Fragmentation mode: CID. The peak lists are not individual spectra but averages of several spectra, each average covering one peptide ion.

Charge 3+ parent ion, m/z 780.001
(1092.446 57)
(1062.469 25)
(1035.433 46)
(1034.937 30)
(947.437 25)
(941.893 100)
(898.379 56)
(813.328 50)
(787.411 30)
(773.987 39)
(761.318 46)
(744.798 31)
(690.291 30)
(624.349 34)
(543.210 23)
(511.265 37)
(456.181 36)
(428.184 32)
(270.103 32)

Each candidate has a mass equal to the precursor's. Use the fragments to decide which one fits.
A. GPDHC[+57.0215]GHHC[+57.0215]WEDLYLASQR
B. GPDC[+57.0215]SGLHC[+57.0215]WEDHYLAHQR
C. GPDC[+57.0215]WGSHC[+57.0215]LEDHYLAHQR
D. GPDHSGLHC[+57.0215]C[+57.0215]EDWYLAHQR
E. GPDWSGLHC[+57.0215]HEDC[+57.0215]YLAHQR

Answer: E

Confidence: very strong, 99%
Peak identities: 270.103: b3, 428.184: a4, 456.181: b4, 511.265: y4, 543.210: b5, 624.349: y5, 690.291: y16^3+, 744.798: y11^2+, 773.987: parent-H2O^3+, 787.411: y6, 813.328: y12^2+, 898.379: y14^2+, 941.893: y15^2+, 947.437: y7, 1034.937: y16^2+, 1035.433: y16^2+ 13C, 1062.469: y8, 1092.446: y17^2+